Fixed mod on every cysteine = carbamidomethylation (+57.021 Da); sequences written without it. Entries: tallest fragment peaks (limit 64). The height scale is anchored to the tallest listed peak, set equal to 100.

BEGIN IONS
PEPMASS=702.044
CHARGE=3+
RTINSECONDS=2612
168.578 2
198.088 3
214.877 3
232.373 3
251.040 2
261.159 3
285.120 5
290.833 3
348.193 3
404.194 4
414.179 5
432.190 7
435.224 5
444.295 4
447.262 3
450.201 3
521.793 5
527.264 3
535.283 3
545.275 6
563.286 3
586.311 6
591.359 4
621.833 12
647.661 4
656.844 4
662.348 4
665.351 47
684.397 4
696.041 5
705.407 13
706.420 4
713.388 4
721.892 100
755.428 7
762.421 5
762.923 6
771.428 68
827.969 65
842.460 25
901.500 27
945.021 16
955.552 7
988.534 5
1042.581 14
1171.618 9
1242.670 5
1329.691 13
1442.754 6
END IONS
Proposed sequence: AGSSFLVLSAESLHNFGVLR
Probability: 99%
PTMs: none; Formula: C95H150N26O28; Intensity explained: 92%; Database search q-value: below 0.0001; From protein: Ycf48-like protein (FEAC_23920, A0A0D8FUA9); Protein positions: 388-407; Species: Ferrimicrobium acidiphilum; Observed mass: 2103.110 Da; Order not shown by the fragments: A1-G2, G17-R20
Peak identities: 198.088 -> b3-H2O; 261.159 -> int. FL; 285.120 -> b4-H2O; 348.193 -> int. SFL; 432.190 -> b5-H2O; 435.224 -> int. SSFL; 444.295 -> y4; 447.262 -> int. SFLV; 450.201 -> b5; 521.793 -> y9(2+); 545.275 -> b6-H2O; 563.286 -> b6; 586.311 -> y10(2+); 591.359 -> y5; 621.833 -> y11(2+); 656.844 -> y12-NH3(2+); 662.348 -> b7; 665.351 -> y12(2+); 696.041 -> parent-H2O(3+); 705.407 -> y6; 713.388 -> y13-NH3(2+); 721.892 -> y13(2+); 762.421 -> y14-H2O(2+); 762.923 -> y14-NH3(2+); 771.428 -> y14(2+); 827.969 -> y15(2+); 842.460 -> y7; 901.500 -> y16(2+); 945.021 -> y17(2+); 955.552 -> y8; 988.534 -> y18(2+); 1042.581 -> y9; 1171.618 -> y10; 1242.670 -> y11; 1329.691 -> y12; 1442.754 -> y13

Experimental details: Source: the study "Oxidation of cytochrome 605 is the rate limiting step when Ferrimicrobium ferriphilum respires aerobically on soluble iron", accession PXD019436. The biological source of the sample is Ferrimicrobium acidiphilum DSM 19497. Sample conditions: strain: DSM 19497; material: cells. The proteins had been digested by trypsin. Instrument and fragmentation method: Orbitrap Fusion, HCD.